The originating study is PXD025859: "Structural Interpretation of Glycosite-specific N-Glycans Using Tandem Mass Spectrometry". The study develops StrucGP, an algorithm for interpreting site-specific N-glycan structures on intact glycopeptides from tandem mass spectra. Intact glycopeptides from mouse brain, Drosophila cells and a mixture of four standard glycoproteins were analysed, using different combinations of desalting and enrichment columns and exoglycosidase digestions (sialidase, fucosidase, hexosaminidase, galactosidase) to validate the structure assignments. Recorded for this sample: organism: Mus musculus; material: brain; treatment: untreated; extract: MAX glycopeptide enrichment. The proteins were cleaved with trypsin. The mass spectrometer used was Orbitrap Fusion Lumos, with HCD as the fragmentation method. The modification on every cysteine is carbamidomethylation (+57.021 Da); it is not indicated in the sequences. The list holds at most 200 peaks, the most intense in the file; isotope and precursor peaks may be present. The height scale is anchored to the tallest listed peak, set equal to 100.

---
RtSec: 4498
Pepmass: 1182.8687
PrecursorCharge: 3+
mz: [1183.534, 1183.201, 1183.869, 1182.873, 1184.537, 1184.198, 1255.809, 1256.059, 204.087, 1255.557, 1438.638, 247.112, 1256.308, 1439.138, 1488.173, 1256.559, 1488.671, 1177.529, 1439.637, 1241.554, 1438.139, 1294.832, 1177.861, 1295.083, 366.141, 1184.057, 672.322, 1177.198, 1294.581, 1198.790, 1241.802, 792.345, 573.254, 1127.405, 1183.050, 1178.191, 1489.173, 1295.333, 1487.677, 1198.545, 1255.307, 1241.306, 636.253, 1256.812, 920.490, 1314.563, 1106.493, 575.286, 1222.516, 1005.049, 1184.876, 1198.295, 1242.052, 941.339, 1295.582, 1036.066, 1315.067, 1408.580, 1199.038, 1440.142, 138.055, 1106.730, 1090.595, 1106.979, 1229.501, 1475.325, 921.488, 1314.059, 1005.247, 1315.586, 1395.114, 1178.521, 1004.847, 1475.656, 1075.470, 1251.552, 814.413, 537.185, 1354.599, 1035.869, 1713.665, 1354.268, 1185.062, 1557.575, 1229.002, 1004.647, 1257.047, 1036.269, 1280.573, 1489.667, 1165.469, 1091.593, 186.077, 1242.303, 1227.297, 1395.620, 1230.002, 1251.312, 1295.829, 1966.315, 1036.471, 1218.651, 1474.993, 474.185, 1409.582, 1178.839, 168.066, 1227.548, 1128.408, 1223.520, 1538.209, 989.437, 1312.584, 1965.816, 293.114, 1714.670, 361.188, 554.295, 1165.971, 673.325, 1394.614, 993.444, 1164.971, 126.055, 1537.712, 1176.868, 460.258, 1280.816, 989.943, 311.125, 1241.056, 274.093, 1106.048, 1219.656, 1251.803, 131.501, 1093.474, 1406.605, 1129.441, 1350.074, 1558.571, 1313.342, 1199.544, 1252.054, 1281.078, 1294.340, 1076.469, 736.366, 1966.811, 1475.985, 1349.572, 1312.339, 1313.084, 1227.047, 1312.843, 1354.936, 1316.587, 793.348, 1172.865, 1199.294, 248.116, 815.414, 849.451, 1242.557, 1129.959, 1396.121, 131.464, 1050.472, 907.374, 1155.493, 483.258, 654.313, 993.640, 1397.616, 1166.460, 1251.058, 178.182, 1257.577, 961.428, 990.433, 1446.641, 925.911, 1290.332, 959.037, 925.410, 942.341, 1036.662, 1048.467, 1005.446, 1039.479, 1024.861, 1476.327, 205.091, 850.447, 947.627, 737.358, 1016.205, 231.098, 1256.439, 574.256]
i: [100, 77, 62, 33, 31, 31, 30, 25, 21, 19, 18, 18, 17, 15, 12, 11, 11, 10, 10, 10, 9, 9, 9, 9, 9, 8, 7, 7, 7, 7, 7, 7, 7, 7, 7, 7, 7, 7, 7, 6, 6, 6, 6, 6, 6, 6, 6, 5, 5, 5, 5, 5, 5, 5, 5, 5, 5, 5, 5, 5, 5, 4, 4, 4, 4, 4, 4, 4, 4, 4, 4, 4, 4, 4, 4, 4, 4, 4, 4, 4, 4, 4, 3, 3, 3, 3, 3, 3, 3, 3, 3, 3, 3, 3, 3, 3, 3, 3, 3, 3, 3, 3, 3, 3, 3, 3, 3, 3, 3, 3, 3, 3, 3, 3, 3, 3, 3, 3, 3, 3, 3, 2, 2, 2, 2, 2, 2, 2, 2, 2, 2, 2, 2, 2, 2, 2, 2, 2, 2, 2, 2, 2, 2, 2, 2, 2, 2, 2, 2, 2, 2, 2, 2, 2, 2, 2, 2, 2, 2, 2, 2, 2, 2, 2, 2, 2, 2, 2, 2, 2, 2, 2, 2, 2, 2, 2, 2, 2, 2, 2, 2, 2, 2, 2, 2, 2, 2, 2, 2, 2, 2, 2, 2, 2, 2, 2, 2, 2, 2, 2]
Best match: TEDQVVSCDFNSNSHSSTFDAGAGIALNDNFVK
Assignment confidence: 0.90
Also possible: none found
Elemental formula: C149H224N42O57S
Explained intensity: 43%
Stretches of unproven order: T1-E2, D3-Q4, C8-A21, G22-A23, G24-I25, N28-K33
Fragment matches: 231.098 b2, 474.185 b4, 573.254 b5, 574.256 b5 isotope, 654.313 b6-H2O, 672.322 b6, 673.325 b6 isotope, 736.366 y6, 849.451 y7, 850.447 y7 isotope, 920.490 y8, 921.488 y8 isotope, 1090.595 y10, 1091.593 y10 isotope, 1164.971 b21++, 1165.469 b21++ isotope, 1165.971 b21++ 2nd isotope, 1176.868 prec-H2O+++, 1177.198 prec-NH3+++, 1177.529 prec-NH3+++ isotope, 1177.861 prec-NH3+++ 2nd isotope, 1178.191 prec-NH3+++ 3rd isotope, 1182.873 prec+++, 1183.201 prec+++ isotope, 1183.534 prec+++ 2nd isotope, 1183.869 prec+++ 3rd isotope, 1218.651 y12, 1219.656 y12 isotope, 1229.002 b23++, 1229.501 b23++ isotope, 1230.002 b23++ 2nd isotope, 1314.059 b25++, 1314.563 b25++ isotope, 1315.067 b25++ 2nd isotope, 1349.572 b26++, 1350.074 b26++ isotope, 1394.614 y26++, 1395.114 y26++ isotope, 1395.620 y26++ 2nd isotope, 1396.121 y26++ 3rd isotope, 1397.616 b27-NH3++, 1438.139 y27++, 1438.638 y27++ isotope, 1439.138 y27++ 2nd isotope, 1439.637 y27++ 3rd isotope, 1487.677 y28++, 1488.173 y28++ isotope, 1488.671 y28++ 2nd isotope, 1489.173 y28++ 3rd isotope